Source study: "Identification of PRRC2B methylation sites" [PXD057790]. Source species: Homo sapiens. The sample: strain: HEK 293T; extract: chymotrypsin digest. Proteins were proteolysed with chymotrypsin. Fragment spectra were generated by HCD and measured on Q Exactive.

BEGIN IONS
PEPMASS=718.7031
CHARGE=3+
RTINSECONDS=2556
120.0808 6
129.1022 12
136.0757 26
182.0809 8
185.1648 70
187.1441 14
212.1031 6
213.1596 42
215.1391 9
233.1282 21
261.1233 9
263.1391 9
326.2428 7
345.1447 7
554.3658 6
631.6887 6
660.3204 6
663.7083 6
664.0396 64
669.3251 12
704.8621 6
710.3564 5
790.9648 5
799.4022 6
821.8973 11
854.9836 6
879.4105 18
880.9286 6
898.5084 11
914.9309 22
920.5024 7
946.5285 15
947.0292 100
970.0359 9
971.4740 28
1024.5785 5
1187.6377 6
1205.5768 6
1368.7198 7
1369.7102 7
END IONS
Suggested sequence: VILAN(deam)NC(cam)PALRKSEIEYY (good); or VILANN(deam)C(cam)PALRKSEIEYY (speculative)
Chemical formula: C96H152N24O30S
Calculated monoisotopic mass: 2153.0827 Da
Error: +2.2 ppm
Explained intensity: 39%
Cleavages seen: 7 of 17
Protein match: Large ribosomal subunit protein eL30 (RPL30, P62888)
Position in protein: 46-63
Ions assigned, taking the likeliest candidate: 136.0757 imm Y; 182.0809 y1; 185.1648 a2; 213.1596 b2; 326.2428 b3; 345.1447 y2; 821.8973 y13^2; 879.4105 y14^2; 914.9309 y15^2; 971.4740 y16^2; 1368.7198 y11